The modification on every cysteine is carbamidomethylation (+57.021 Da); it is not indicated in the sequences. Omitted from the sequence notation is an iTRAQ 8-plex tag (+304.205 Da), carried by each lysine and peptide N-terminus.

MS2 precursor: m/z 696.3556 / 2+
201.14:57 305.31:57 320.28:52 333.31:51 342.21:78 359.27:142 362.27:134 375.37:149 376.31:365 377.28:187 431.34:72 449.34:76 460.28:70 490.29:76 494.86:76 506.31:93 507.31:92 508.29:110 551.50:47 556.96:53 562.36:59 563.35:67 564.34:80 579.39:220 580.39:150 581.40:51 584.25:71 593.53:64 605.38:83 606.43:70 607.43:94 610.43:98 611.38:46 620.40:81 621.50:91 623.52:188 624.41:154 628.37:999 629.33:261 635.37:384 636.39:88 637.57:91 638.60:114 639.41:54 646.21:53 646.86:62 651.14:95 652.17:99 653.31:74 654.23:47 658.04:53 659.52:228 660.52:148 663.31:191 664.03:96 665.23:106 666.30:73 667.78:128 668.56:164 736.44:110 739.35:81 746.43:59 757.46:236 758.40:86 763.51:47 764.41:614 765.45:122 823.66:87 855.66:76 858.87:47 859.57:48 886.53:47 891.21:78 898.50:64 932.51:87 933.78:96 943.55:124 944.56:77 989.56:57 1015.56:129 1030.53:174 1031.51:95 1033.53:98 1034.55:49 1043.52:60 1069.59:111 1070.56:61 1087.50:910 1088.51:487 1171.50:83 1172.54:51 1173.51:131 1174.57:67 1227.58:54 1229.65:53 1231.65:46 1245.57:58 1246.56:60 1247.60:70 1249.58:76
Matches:
1. GSGEEPATPSR - confident
Mods: only the fixed ones
Molecular formula: C50[13C]7H94N17[15N]O22
Precursor error: -2.1 ppm
Explained intensity: 37%
Cleavages seen: 7 of 10
From protein: Ran GTPase-activating protein 1 (Rangap1, A0A0G2K5R3)
Position in protein: 449-459
Neutral mass: 1390.697 Da
Stretches of unproven order: P6-A7, P9-R11
Ion assignments:
y3-NH3 342.21
y3 359.27
b1 362.27
b2-H2O 431.34
b2 449.34
y4 460.28
b3 506.31
a4 607.43
y6 628.37
y6 isotope 629.33
b4 635.37
b4 isotope 636.39
a5 736.44
b5-H2O 746.43
y7 757.46
y7 isotope 758.40
b5 764.41
b5 isotope 765.45
y8 886.53
b7 932.51
y9 943.55
y9 isotope 944.56
b8-H2O 1015.56
y10 1030.53
y10 isotope 1031.51
b8 1033.53
b8 isotope 1034.55

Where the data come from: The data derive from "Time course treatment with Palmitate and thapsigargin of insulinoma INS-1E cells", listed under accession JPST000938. The sample was taken from Rattus rattus. Sample conditions: material: INS-1E insulinoma cells; strain: INS-1E. The peptides result from digestion with trypsin. Mass spectrometer: LTQ Orbitrap Velos. Fragmentation method: CID. Low-resolution MS/MS; allow 0.5 m/z on fragment masses.